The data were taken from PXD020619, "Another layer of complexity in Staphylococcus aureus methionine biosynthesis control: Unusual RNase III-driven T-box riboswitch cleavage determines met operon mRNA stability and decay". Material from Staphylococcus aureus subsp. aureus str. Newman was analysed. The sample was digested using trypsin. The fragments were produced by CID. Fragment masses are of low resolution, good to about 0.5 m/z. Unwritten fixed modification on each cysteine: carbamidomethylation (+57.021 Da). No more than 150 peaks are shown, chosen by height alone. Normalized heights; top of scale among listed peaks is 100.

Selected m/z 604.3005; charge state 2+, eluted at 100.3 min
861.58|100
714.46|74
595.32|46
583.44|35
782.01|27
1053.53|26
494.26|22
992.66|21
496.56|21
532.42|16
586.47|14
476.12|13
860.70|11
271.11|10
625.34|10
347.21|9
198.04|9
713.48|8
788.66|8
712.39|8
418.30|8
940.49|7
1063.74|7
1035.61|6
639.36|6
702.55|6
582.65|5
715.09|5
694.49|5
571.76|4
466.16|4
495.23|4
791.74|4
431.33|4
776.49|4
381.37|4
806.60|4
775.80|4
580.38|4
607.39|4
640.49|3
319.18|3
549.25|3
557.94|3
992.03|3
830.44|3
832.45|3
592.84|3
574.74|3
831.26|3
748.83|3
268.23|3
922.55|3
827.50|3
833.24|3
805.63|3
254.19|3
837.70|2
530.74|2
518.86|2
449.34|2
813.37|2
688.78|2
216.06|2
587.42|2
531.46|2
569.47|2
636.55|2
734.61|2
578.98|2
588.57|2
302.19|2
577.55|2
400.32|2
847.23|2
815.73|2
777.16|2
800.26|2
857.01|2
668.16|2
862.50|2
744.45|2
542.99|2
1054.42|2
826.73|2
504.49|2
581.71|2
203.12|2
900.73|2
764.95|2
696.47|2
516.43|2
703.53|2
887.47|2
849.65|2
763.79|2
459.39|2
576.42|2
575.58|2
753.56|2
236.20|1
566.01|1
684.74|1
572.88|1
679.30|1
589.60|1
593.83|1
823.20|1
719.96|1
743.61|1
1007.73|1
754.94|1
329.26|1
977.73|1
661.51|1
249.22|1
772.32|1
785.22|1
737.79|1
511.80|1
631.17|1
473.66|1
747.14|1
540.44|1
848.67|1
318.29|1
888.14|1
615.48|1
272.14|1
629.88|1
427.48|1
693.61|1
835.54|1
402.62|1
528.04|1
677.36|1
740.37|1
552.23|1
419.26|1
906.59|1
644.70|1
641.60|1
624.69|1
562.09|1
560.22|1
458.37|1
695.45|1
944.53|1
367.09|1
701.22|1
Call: GSAMFMSDLIK[Label:13C(6)15N(2)] 0.99
Modifications: a heavy SILAC label on K11 | Theoretical neutral mass: 1206.5868 Da | Error: -0.3 ppm | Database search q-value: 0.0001 | Protein's organism: Staphylococcus aureus | Neutral mass: 1206.586 Da | Residues the ladder does not order: G1-S2
Annotated peaks:
268.23 y2+ +IK[Label:13C(6)15N(2)]
381.37 y3+ +L
496.56 y4+ +D
583.44 y5+ +S
714.46 y6+ +M
861.58 y7+ +F
431.33 y7++
992.66 y8+ +M
532.42 y9++ +A
347.21 b4+
494.26 b5+ +F
625.34 b6+ +M
712.39 b7+ +S
827.50 b8+ +D
940.49 b9+ +L
1053.53 b10+ +I
198.04 b3-H2O+
607.39 b6-H2O+
922.55 b9-H2O+
1035.61 b10-H2O+
319.18 a4+
595.32 precursor-H2O++
495.23 b5+ 13C
862.50 y7+ 13C
1054.42 b10+ 13C